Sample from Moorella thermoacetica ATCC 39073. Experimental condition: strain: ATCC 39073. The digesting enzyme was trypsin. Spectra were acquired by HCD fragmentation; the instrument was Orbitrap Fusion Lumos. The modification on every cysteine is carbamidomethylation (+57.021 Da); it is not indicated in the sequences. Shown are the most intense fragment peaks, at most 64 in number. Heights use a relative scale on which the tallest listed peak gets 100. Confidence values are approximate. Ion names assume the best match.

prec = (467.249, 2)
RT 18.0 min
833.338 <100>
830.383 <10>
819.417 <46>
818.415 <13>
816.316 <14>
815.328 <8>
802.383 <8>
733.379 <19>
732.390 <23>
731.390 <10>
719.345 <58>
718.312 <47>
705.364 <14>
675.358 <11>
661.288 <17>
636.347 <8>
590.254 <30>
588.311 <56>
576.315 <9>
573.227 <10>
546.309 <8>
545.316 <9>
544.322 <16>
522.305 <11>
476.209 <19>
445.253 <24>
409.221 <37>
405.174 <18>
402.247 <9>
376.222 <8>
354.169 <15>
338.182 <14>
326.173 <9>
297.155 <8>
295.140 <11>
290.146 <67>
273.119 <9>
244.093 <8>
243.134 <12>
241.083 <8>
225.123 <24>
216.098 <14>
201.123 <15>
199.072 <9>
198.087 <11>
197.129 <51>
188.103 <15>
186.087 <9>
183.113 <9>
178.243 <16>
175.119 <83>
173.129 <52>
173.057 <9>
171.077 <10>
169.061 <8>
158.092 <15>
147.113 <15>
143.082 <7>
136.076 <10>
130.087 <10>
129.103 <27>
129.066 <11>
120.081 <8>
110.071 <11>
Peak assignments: 147.113 [y1]; 376.222 [y3]; 733.379 [y6]; 201.123 [b2]; 129.103 [y1-H2O]; 130.087 [y1-NH3]; 183.113 [b2-H2O]; 173.129 [a2]
Possible sequences:
- SLEEVTQK: fair
Neutral mass: 932.483 Da